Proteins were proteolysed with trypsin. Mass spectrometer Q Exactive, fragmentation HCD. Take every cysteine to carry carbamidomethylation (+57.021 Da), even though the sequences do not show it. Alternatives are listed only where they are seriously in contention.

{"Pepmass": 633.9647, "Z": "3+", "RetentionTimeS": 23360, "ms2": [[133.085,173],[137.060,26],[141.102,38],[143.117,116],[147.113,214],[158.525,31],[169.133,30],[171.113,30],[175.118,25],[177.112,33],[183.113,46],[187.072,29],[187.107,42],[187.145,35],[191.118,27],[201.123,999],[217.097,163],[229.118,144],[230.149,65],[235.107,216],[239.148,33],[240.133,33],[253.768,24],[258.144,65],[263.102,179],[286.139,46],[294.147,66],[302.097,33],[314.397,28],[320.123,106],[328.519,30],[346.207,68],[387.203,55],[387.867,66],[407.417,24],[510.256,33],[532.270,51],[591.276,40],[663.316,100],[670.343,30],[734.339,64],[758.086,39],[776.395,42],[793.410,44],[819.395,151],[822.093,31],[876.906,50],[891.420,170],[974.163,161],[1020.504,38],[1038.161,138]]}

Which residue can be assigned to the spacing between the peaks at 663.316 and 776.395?
Difference 113.079, in line with leucine or isoleucine (L/I) (residue mass 113.084).

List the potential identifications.
FDGIDADFKDLMADAQK - confident

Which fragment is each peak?
147.113 (y1), 235.107 (a2), 258.144 (y2-NH3), 263.102 (b2), 286.139 (int. DGI), 302.097 (int. DAD), 320.123 (b3), 346.207 (y3), 510.256 (y9(2+)), 532.270 (y5), 663.316 (y6), 734.339 (y13(2+)), 776.395 (y7), 819.395 (y15(2+)), 876.906 (y16(2+)), 891.420 (y8)